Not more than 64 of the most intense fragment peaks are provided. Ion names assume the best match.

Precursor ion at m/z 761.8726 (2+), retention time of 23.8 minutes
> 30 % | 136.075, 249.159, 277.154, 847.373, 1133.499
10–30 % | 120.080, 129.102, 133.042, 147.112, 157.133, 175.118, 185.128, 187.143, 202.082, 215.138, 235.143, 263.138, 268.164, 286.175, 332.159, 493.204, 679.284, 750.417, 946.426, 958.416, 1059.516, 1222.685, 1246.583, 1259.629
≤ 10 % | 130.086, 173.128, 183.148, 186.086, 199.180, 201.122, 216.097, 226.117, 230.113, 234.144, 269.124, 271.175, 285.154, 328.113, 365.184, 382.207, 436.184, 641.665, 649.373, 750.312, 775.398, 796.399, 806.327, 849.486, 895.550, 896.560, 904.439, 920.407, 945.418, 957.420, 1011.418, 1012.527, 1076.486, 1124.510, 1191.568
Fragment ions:
y1: 147.112
y3: 436.184
y4: 493.204
y5: 679.284
y7: 847.373
y9: 1076.486
y10: 1133.499
y11: 1246.583
b2: 277.154
y1-18: 129.102
y1-17: 130.086
y8-18: 957.420
b9-18: 1012.527
a2: 249.159
internal QP: 226.117
internal TQ: 230.113
immonium C(cam): 133.042
immonium Y: 136.075
Match: YLLGTQPAWGC(+57.02)EK - 99%
Modified residues: carbamidomethylation on C11 | Precursor mass error: +1.3 ppm | Intensity explained: 50% | Bonds covered: 8 of 12 | Taxon: Canis lupus | Neutral mass: 1521.731 Da

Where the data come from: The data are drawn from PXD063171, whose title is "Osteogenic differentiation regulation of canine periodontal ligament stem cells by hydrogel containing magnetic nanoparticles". This sample is of Canis lupus lupus origin. Proteins extracted in urea/TEAB with protease inhibitor (EasyPep kit), reduced with TCEP, alkylated with iodoacetamide, digested 3 h, cleaned up, dried and resuspended in 0.1% formic acid; analysed on a Q Exactive. Sample conditions: material: periodontal ligament stem cells. The protease here was trypsin. Acquired on Q Exactive.